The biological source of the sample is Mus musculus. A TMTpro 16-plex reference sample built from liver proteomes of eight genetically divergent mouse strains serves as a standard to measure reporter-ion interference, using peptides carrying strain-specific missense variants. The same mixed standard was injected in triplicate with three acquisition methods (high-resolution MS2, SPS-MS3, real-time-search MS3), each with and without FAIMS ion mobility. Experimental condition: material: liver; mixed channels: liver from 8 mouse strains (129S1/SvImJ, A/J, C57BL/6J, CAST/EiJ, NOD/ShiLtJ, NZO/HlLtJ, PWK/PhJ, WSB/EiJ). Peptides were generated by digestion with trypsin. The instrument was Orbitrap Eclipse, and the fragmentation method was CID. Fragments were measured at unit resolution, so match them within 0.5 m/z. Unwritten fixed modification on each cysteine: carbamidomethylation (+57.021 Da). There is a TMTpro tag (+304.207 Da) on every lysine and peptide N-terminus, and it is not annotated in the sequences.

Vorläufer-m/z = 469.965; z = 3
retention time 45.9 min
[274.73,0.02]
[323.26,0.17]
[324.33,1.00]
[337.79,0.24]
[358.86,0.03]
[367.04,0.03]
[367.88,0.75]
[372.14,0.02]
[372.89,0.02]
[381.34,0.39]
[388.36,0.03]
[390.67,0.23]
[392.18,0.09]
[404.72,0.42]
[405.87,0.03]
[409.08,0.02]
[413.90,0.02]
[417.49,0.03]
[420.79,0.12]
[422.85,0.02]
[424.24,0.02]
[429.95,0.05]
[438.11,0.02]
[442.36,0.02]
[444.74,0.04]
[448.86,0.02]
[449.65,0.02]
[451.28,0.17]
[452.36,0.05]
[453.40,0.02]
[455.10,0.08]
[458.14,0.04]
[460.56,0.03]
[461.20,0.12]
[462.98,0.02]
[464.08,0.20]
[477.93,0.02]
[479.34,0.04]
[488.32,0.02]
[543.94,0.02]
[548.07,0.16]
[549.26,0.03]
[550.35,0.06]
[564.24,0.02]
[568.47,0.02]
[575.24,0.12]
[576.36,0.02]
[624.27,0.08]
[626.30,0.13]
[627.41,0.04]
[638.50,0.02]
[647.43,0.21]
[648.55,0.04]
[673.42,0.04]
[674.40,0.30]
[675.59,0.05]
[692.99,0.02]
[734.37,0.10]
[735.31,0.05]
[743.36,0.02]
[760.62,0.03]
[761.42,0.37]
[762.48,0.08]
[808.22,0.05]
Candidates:
1) GNVVSPVK 0.98
Mods: only the fixed ones
From protein: Pro-cathepsin H (Ctsh, P49935)
Protein positions: 124-131
Protein's organism: Mus musculus
Residues the ladder does not order: G1-V3
Ion assignments:
[274.73,0.02] [?]
[323.26,0.17] [?]
[324.33,1.00] [y3 2+]
[337.79,0.24] [b4 2+]
[358.86,0.03] [?]
[367.04,0.03] [?]
[367.88,0.75] [y4 2+]
[372.14,0.02] [?]
[372.89,0.02] [?]
[381.34,0.39] [b5 2+]
[388.36,0.03] [?]
[390.67,0.23] [?]
[392.18,0.09] [?]
[404.72,0.42] [?]
[405.87,0.03] [?]
[409.08,0.02] [?]
[413.90,0.02] [?]
[417.49,0.03] [?]
[420.79,0.12] [b6-H2O 2+]
[422.85,0.02] [?]
[424.24,0.02] [?]
[429.95,0.05] [?]
[438.11,0.02] [?]
[442.36,0.02] [?]
[444.74,0.04] [?]
[448.86,0.02] [?]
[449.65,0.02] [?]
[451.28,0.17] [y1]
[452.36,0.05] [y1 iso1]
[453.40,0.02] [?]
[455.10,0.08] [?]
[458.14,0.04] [?]
[460.56,0.03] [?]
[461.20,0.12] [?]
[462.98,0.02] [?]
[464.08,0.20] [precursor-H2O 3+]
[477.93,0.02] [?]
[479.34,0.04] [b7 2+]
[488.32,0.02] [?]
[543.94,0.02] [?]
[548.07,0.16] [?]
[549.26,0.03] [?]
[550.35,0.06] [y2]
[564.24,0.02] [?]
[568.47,0.02] [?]
[575.24,0.12] [b3]
[576.36,0.02] [b3 iso1]
[624.27,0.08] [?]
[626.30,0.13] [?]
[627.41,0.04] [?]
[638.50,0.02] [?]
[647.43,0.21] [y3]
[648.55,0.04] [y3 iso1]
[673.42,0.04] [?]
[674.40,0.30] [b4]
[675.59,0.05] [b4 iso1]
[692.99,0.02] [?]
[734.37,0.10] [y4]
[735.31,0.05] [y4 iso1]
[743.36,0.02] [?]
[760.62,0.03] [?]
[761.42,0.37] [b5]
[762.48,0.08] [b5 iso1]
[808.22,0.05] [?]